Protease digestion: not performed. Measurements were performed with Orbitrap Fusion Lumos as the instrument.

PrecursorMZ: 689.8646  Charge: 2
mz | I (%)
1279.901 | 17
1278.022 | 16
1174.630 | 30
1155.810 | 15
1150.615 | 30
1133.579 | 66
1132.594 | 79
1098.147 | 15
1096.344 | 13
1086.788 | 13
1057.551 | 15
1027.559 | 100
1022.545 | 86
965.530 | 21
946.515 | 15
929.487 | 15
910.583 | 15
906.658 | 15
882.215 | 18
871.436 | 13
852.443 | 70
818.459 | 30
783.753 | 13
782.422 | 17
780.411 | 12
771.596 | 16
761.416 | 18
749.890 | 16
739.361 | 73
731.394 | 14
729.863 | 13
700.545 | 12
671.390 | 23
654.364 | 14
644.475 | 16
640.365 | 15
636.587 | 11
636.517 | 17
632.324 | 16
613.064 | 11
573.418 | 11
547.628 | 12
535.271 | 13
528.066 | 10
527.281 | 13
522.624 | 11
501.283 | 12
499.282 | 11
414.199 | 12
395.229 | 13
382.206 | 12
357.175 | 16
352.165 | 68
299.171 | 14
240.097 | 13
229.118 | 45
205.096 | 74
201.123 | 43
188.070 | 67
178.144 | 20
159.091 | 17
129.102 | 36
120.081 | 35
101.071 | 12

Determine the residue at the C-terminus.
Tryptophan, written W.

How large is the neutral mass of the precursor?
1377.715 Da; that is (m/z − 1.00728) times 2.

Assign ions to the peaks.
ion	m/z
y1	205.096
y2	352.165
y5	739.361
y6	852.443
y7	965.530
y8	1022.545
y9	1150.615
b2	229.118
b3	357.175
b4	414.199
b5	527.281
b6	640.365
b9	1027.559
b10	1174.630
y9-NH3	1133.579
a2	201.123
internal QGL	299.171
internal LKMQ	501.283
internal KMQF	535.271
imm(Q)	101.071
imm(F)	120.081
imm(W)	159.091

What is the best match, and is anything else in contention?
VEQGLLKMQFW, almost certain

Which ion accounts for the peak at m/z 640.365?
At m/z 640.365 the ion is b6, which denotes the first 6 residues (VEQGLL), charge 1+.

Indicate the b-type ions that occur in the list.
b2, b3, b4, b5, b6, b9 and b10.

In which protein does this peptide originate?
Myb-binding protein 1A (MYBBP1A, Q9BQG0), residues 289 to 299.

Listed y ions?
y1, y2, y5, y6, y7, y8 and y9.